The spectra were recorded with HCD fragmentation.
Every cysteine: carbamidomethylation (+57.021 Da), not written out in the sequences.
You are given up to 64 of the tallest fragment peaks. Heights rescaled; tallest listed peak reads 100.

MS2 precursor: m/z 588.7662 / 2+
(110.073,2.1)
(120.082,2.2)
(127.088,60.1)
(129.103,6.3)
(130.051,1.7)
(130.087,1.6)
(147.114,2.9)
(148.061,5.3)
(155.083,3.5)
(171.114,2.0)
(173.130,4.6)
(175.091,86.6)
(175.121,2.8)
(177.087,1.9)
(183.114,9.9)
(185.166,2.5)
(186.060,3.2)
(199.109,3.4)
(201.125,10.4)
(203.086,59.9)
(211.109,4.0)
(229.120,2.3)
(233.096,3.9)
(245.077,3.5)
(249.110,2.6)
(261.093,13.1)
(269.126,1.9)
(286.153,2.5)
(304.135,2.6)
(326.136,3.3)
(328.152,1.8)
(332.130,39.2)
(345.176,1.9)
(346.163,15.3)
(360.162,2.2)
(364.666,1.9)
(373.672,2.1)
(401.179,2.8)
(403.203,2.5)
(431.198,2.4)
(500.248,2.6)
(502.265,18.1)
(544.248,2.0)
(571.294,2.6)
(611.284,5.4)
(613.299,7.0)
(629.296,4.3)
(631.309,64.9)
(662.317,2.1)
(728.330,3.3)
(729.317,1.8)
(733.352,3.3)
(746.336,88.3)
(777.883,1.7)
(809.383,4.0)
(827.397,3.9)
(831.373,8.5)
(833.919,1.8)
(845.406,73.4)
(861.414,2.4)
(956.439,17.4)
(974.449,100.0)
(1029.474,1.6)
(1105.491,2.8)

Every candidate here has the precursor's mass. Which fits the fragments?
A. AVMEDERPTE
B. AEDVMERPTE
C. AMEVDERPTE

AMEVDERPTE, listed as C. How many b and y ions match? 12 for A, 9 for B and 15 for C.

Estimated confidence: very strong
Fragment matches: y8 (974.449) | y6 (746.336) | a2 (175.091) | y7 (845.406) | y5 (631.309) | b2 (203.086) | b3 (332.130) | y4 (502.265) | y8-18 (956.439) | y3 (346.163) | internal-ME (261.093) | internal-EV-28 (201.125) | b7 (831.373) | y5-18 (613.299) | y1 (148.061) | internal-EV-18 (211.109) | y7-18 (827.397) | internal-ME-28 (233.096) | internal-DE (245.077) | internal-PT (199.109) | y6-18 (728.330) | y9 (1105.491) | internal-DER (401.179) | a3 (304.135) | internal-VDER (500.248) | y2 (249.110) | a4 (403.203) | internal-ER (286.153) | b4 (431.198) | internal-EV (229.120) | internal-MEV (360.162) | y6^2 (373.672) | internal-PT-28 (171.114) | y9-18^2 (544.248) | y6-18^2 (364.666) | y6-17 (729.317) | y3-18 (328.152) | y1-18 (130.051) | b9 (1029.474)